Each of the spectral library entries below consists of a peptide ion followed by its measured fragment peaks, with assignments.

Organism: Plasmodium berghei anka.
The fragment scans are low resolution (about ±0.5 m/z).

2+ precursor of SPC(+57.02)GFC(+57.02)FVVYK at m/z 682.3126
120.11 | 763 imm F; 127.11 | 162; 129.16 | 792 y_1-H2O; 130.12 | 484; 133.08 | 641; 136.08 | 911 imm Y;
143.12 | 199; 147.12 | 654 y_1; 157.08 | 909 a_2; 175.09 | 232; 177.09 | 231; 185.12 | 440 b_2;
199.18 | 194; 218.13 | 193; 230.05 | 269; 235.17 | 230; 236.14 | 160; 244.16 | 159;
247.10 | 174; 258.09 | 348; 292.10 | 217 y_2-H2O; 308.08 | 264; 310.19 | 999 y_2; 311.19 | 226;
315.12 | 179; 337.10 | 160; 345.13 | 216 b_3; 355.08 | 173; 365.12 | 425; 407.14 | 365;
409.20 | 481 y_3; 419.14 | 182; 421.15 | 200; 434.12 | 227; 462.13 | 235; 506.23 | 196;
508.18 | 294 y_4; 512.10 | 259; 521.14 | 158; 525.17 | 204; 566.15 | 254; 581.27 | 166;
583.17 | 262; 611.18 | 263; 638.59 | 285; 639.26 | 170; 655.29 | 243 y_5; 664.23 | 242;
672.16 | 166; 709.18 | 171 b_6; 710.20 | 205; 743.14 | 164; 769.16 | 198; 771.12 | 207;
815.28 | 278 y_6; 856.20 | 228 b_7; 868.13 | 220; 955.28 | 192 b_8; 962.28 | 223 y_7; 963.28 | 156 y_7 13C;
1019.38 | 506 y_8; 1020.30 | 250 y_8 13C; 1179.43 | 457 y_9; 1180.37 | 224 y_9 13C
Confidence: 99%

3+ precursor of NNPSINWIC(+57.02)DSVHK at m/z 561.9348
147.11 | 113 y_1; 157.14 | 112; 159.08 | 432 imm W; 167.08 | 247; 173.15 | 110; 175.14 | 239;
184.11 | 433; 185.10 | 282; 195.08 | 213; 199.18 | 144; 201.16 | 228; 212.13 | 292;
220.37 | 122; 228.18 | 199; 229.16 | 251 b_2; 232.12 | 179; 266.19 | 180; 280.16 | 111;
284.17 | 374 y_2; 309.18 | 104; 312.22 | 147; 329.18 | 811; 330.21 | 273; 331.23 | 147;
339.16 | 107; 387.13 | 149; 395.23 | 105; 412.13 | 202; 413.11 | 264 b_4; 414.11 | 172;
415.08 | 476; 416.14 | 131; 439.22 | 195; 440.19 | 274; 441.19 | 147; 448.76 | 137;
457.20 | 440; 458.18 | 211; 470.18 | 200 y_4; 556.24 | 595 prec-H2O^3+; 557.23 | 290; 558.17 | 121;
570.20 | 111; 571.18 | 189; 580.04 | 112 y_9^2+; 585.22 | 161 y_5; 598.19 | 148; 599.19 | 171;
621.18 | 208; 628.24 | 125; 727.16 | 139 y_6-H2O; 728.39 | 316 y_12^2+; 745.23 | 999 y_6; 746.26 | 246 y_6 13C;
749.30 | 128; 790.35 | 123; 858.26 | 425 y_7; 859.25 | 114 y_7 13C; 889.32 | 114; 896.36 | 309;
897.31 | 117; 1014.23 | 221; 1044.34 | 237 y_8; 1158.34 | 315 y_9
Confidence: 99%

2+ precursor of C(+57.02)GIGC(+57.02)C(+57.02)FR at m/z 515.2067
101.14 | 102; 102.09 | 94; 110.08 | 159; 120.19 | 222; 127.09 | 215; 129.09 | 673;
130.12 | 204; 133.08 | 183 a_1; 136.09 | 237; 141.14 | 92; 143.11 | 113; 147.16 | 129;
173.12 | 210; 175.18 | 243 y_1; 183.15 | 140; 185.14 | 120; 186.08 | 81; 190.15 | 126;
197.17 | 82; 200.17 | 153; 201.08 | 104; 202.14 | 117; 213.19 | 79; 218.10 | 444 b_2;
228.11 | 79; 230.09 | 88; 235.15 | 85; 240.07 | 88; 257.11 | 84; 258.13 | 82;
270.18 | 88; 286.09 | 88; 303.10 | 145 a_3; 315.23 | 82; 331.12 | 154 b_3; 378.14 | 85;
387.14 | 83; 398.12 | 91; 412.05 | 83; 425.97 | 79; 465.10 | 84 y_3-NH3; 482.07 | 118 y_3;
497.23 | 182; 498.16 | 92; 503.18 | 79; 506.32 | 199 prec-H2O^2+; 507.09 | 110; 574.19 | 84;
642.12 | 147 y_4; 644.22 | 107; 648.29 | 111; 687.26 | 82; 688.32 | 183; 699.13 | 999 y_5;
700.16 | 310 y_5 13C; 800.35 | 156; 801.34 | 491; 802.33 | 156; 812.16 | 213 y_6; 813.19 | 112 y_6 13C;
869.20 | 211 y_7; 870.27 | 96 y_7 13C; 900.42 | 266; 901.43 | 90
Confidence: 99%

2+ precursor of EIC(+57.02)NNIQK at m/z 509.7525
102.11 | 131 a_1; 112.17 | 112; 129.13 | 820 y_1-H2O; 130.13 | 314; 133.04 | 520; 136.09 | 118;
147.10 | 404 y_1; 159.10 | 135; 175.09 | 122; 183.08 | 477; 184.08 | 123; 185.14 | 122;
197.16 | 847; 200.11 | 120; 215.14 | 999 a_2; 225.14 | 171 b_2-H2O; 229.10 | 119; 230.15 | 157;
240.14 | 128; 242.12 | 119; 257.17 | 239 y_2-H2O; 258.14 | 419; 275.14 | 370 y_2; 342.15 | 124;
353.12 | 136; 363.06 | 120; 372.07 | 251; 375.30 | 112; 379.31 | 118; 382.13 | 115;
385.13 | 160 b_3-H2O; 388.32 | 238 y_3; 389.12 | 317 y_6^2+; 390.06 | 181; 398.22 | 169; 406.02 | 122;
409.04 | 159; 422.95 | 124; 435.37 | 116; 436.34 | 134; 439.05 | 123; 444.15 | 126;
447.14 | 127; 449.87 | 119; 454.00 | 132; 457.22 | 139; 462.18 | 184; 469.96 | 124;
472.86 | 176; 474.15 | 199; 485.04 | 163; 491.84 | 290; 500.49 | 124; 502.15 | 369 y_4;
503.17 | 174; 596.09 | 160; 599.24 | 147; 613.10 | 177 b_5-H2O; 616.24 | 336 y_5; 690.20 | 205;
759.25 | 183; 776.24 | 666 y_6; 777.27 | 211 y_6 13C; 818.35 | 165
Confidence: 99%

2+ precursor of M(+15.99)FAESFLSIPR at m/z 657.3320
120.19 | 512 imm F; 129.08 | 551; 130.11 | 300; 136.10 | 368; 147.15 | 162; 157.14 | 158;
159.15 | 562; 167.10 | 167; 171.13 | 146; 175.09 | 363 y_1; 183.15 | 245; 185.13 | 234;
187.10 | 183; 199.14 | 180; 201.16 | 197; 203.12 | 270; 217.15 | 155; 229.10 | 179;
231.13 | 242; 232.10 | 173; 255.13 | 195 y_2-NH3; 267.13 | 755 a_2; 268.10 | 151; 272.14 | 401 y_2;
274.14 | 238; 284.16 | 228; 285.19 | 170; 295.19 | 473 b_2; 298.16 | 147; 302.18 | 209;
358.18 | 144; 366.13 | 380 b_3; 398.17 | 153; 413.11 | 211; 416.20 | 146; 427.12 | 158;
472.25 | 345 y_4; 511.22 | 148; 517.39 | 200; 544.17 | 151; 558.04 | 190; 585.24 | 336 y_5;
586.27 | 224; 614.24 | 164; 629.23 | 286; 639.22 | 338; 640.27 | 153; 645.38 | 264;
732.31 | 305 y_6; 744.31 | 144; 760.45 | 266; 775.34 | 143; 784.40 | 169; 819.38 | 734 y_7;
820.36 | 225 y_7 13C; 858.38 | 325; 892.34 | 179; 930.37 | 145; 948.39 | 765 y_8; 949.36 | 247 y_8 13C;
1019.40 | 999 y_9; 1020.38 | 333 y_9 13C; 1166.51 | 253 y_10; 1176.47 | 230
Confidence: 99%

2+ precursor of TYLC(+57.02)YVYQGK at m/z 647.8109
120.14 | 411; 129.12 | 615 y_1-H2O; 130.14 | 285; 131.11 | 156; 136.09 | 669 imm Y; 141.16 | 179;
143.13 | 143; 147.10 | 315 y_1; 157.13 | 129; 159.10 | 184; 167.12 | 158; 169.13 | 189;
171.06 | 148; 173.15 | 142; 175.18 | 148; 183.13 | 162; 185.12 | 176; 186.10 | 147;
187.11 | 193; 193.11 | 159; 199.14 | 200; 204.17 | 171 y_2; 215.11 | 179; 216.10 | 130;
217.12 | 123; 226.14 | 139; 227.10 | 168; 235.09 | 136; 237.19 | 999 a_2; 240.10 | 124;
244.13 | 137; 261.13 | 123; 265.18 | 394 b_2; 274.16 | 237; 314.14 | 130 y_3-H2O; 315.18 | 149;
324.17 | 132; 332.12 | 182 y_3; 341.12 | 180; 390.34 | 153; 423.22 | 136; 437.16 | 146;
452.18 | 124; 495.17 | 325 y_4; 512.30 | 176; 586.17 | 129; 594.26 | 162 y_5; 604.28 | 124;
611.24 | 134; 612.54 | 136; 630.26 | 204; 660.30 | 299; 732.36 | 125; 757.31 | 229 y_6;
758.30 | 124 y_6 13C; 779.29 | 323; 780.34 | 176; 800.33 | 175 b_6; 818.32 | 132; 917.39 | 278 y_7;
918.43 | 124 y_7 13C; 947.37 | 315; 948.32 | 205; 1030.42 | 300 y_8
Confidence: 99%